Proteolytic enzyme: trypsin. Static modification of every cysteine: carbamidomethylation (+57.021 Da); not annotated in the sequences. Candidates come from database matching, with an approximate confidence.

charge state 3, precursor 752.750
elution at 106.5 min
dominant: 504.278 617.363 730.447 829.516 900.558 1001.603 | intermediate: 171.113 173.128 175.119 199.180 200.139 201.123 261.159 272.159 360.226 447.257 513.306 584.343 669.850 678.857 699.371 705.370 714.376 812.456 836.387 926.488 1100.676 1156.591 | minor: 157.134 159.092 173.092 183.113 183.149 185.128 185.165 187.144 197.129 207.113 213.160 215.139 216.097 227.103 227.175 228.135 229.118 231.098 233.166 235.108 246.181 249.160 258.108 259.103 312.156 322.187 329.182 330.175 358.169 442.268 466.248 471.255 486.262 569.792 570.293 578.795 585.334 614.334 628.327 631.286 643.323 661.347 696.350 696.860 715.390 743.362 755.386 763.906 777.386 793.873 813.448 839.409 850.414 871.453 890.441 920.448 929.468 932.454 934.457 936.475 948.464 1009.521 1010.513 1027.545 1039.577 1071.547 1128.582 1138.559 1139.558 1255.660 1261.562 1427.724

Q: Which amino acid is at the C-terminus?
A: K = lysine.

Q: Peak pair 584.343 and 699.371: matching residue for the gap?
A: Gap 115.028: aspartate (D), residue mass 115.027.

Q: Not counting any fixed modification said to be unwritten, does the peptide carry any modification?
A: No, none.

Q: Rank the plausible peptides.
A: {"AKELAADLNTEVTAVLLGSNVK": "very high, 99%"}

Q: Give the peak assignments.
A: 157.134 (internal-LA-CO), 171.113 (internal-AV), 173.092 (internal-TA), 173.128 (internal-VT-CO), 183.113 (b(2)-NH3), 185.128 (internal-LA), 185.165 (internal-VL-CO), 199.180 (internal-LL-CO), 200.139 (b(2)), 201.123 (internal-VT), 213.160 (internal-VL), 216.097 (internal-NT), 227.175 (internal-LL), 228.135 (internal-LN), 229.118 (internal-DL), 231.098 (internal-TE), 246.181 (y(2)), 258.108 (internal-AAD), 259.103 (internal-GSN), 272.159 (internal-VTA), 312.156 (b(3)-NH3), 329.182 (b(3)), 360.226 (y(3)), 442.268 (b(4)), 447.257 (y(4)), 486.262 (y(5)-H2O), 504.278 (y(5)), 513.306 (b(5)), 569.792 (b(11)-H2O++), 570.293 (b(11)-NH3++), 578.795 (b(11)++), 584.343 (b(6)), 617.363 (y(6)), 628.327 (b(12)++), 669.850 (b(13)-H2O++), 678.857 (b(13)++), 699.371 (b(7)), 705.370 (b(14)-H2O++), 714.376 (b(14)++), 730.447 (y(7)), 755.386 (b(15)-NH3++), 763.906 (b(15)++), 812.456 (b(8)), 829.516 (y(8)), 900.558 (y(9)), 926.488 (b(9)), 1001.603 (y(10)), 1009.521 (b(10)-H2O), 1010.513 (b(10)-NH3), 1027.545 (b(10)), 1100.676 (y(11)), 1139.558 (b(11)-NH3), 1156.591 (b(11)), 1255.660 (b(12)), 1427.724 (b(14))

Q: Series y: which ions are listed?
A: y2, y3, y4, y5, y6, y7, y8, y9, y10 and y11.

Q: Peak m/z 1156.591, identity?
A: The ion b(11) gives the peak at m/z 1156.591; it corresponds to the first 11 residues (AKELAADLNTE), charge 1+.

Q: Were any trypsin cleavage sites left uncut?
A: 1 missed: after K2.